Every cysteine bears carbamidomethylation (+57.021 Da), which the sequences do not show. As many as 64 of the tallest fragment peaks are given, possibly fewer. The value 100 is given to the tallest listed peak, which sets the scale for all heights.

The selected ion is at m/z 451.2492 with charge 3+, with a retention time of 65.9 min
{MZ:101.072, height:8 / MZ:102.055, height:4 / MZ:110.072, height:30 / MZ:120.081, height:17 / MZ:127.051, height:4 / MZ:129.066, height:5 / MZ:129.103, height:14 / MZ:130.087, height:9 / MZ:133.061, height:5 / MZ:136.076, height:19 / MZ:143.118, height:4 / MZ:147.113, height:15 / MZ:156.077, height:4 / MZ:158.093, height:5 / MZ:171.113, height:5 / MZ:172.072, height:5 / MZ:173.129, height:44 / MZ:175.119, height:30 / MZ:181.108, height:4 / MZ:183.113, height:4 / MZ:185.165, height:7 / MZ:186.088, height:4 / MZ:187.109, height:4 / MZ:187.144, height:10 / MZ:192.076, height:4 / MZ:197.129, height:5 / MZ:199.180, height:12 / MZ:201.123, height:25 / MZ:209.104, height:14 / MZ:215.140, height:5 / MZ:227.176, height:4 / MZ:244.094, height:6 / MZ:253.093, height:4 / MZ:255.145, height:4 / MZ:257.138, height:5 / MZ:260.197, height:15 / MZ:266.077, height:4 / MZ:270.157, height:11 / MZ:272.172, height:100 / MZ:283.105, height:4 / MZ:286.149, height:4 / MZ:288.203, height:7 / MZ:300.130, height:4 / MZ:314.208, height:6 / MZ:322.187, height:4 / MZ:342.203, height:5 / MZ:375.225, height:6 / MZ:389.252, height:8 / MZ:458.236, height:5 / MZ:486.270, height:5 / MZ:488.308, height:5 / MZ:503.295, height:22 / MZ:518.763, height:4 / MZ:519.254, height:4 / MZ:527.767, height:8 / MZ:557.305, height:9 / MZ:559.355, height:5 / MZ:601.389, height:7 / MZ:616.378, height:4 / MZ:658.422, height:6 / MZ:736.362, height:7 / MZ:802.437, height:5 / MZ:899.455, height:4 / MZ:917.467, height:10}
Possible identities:
1. ILAHN(+0.98)GEINTLR	0.99
PTMs: deamidation on N5
Formula: C58H98N18O19
Share of listed intensity explained: 28%
Bond coverage: 9 of 11
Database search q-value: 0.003
Source protein: glutamate synthase (NADH) (CELE_W07E11.1, K8F7V7)
Protein's organism: Caenorhabditis elegans
Precursor neutral mass: 1350.726 Da
Stretches of unproven order: G6-E7
Matched peaks:
175.119,y1
288.203,y2
389.252,y3
503.295,y4
616.378,y5
802.437,y7
917.467,y8
527.767,y9++
227.176,b2
736.362,b7
158.093,y1-NH3
486.270,y4-NH3
899.455,y8-H2O
518.763,y9-H2O++
519.254,y9-NH3++
199.180,a2
322.187,LAH internal
102.055,imm. E
110.072,imm. H

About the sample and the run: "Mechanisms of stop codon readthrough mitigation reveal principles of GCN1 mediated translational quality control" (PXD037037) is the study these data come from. Species listed for the study: Caenorhabditis elegans and Homo sapiens. The digesting enzyme was trypsin. Tandem mass spectra were obtained on Q Exactive HF by means of HCD fragmentation.